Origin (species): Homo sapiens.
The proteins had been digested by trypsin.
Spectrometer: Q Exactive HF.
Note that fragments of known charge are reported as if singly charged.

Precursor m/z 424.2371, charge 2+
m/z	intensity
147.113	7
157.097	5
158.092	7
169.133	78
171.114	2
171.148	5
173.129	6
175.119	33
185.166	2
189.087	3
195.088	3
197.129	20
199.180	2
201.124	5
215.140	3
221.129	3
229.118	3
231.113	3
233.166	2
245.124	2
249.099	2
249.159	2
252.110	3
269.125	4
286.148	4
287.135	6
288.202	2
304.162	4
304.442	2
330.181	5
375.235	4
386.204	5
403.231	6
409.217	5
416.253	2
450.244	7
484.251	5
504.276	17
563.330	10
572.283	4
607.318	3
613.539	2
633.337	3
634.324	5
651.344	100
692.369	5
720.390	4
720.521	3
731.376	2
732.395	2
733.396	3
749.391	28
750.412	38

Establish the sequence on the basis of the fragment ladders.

From precursor m/z 424.2371 and charge 2+, the neutral mass comes to 846.460 Da.

y series (read from the C-terminus; start 19.018, water plus a proton):
y1 175.119: +156.101 = R
y2 304.162: +129.043 = E
y3 403.231: +99.069 = V
y4 504.276: +101.045 = T
y5 651.344: +147.068 = F
y6 750.412: +99.068 = V
Remaining mass between the last y ion and MH+: 97.05 = P

PVFTVER, calculated mass 846.460 Da, is the peptide that was matched.

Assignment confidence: high
Fragment matches:
158.09 y1-NH3
169.13 a2
173.13 internal TV-CO
175.12 y1
197.13 b2
201.12 internal TV
229.12 internal VE
286.15 y2-H2O
287.14 y2-NH3
304.16 y2
386.20 y3-NH3
403.23 y3
504.28 y4
633.34 y5-H2O
634.32 y5-NH3
651.34 y5
732.40 y6-H2O
733.40 y6-NH3
750.41 y6